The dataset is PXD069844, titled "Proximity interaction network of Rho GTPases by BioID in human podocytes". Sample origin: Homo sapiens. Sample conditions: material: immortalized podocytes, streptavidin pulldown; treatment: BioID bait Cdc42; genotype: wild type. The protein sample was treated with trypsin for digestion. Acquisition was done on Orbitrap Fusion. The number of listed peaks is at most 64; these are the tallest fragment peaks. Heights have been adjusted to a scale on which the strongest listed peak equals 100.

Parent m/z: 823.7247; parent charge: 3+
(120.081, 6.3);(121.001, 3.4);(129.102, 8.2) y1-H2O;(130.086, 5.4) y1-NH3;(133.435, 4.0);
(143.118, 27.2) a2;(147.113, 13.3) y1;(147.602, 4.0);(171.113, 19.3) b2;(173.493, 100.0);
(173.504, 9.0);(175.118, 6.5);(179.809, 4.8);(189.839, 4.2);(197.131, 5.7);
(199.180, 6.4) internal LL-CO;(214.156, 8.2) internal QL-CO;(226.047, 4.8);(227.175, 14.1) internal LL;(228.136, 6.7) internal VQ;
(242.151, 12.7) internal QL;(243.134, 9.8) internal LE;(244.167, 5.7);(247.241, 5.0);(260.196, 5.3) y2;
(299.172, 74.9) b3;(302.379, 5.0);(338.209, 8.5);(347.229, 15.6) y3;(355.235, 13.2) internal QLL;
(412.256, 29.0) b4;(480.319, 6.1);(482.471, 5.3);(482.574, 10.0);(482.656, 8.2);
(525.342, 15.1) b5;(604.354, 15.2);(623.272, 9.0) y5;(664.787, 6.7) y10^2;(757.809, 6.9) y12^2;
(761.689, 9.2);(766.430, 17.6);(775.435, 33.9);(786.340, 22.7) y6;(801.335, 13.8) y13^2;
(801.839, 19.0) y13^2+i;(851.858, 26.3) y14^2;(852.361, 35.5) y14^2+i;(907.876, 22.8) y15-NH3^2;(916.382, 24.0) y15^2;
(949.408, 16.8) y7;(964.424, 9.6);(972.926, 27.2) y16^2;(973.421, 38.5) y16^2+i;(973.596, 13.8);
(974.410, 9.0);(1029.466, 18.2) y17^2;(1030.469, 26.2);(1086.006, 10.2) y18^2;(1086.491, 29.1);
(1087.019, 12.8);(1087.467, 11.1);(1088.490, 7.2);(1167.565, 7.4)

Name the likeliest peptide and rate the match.
AVQLLLETSADNQHYYC(cm)DSLK
Conf.: 99%
Could also be: n/a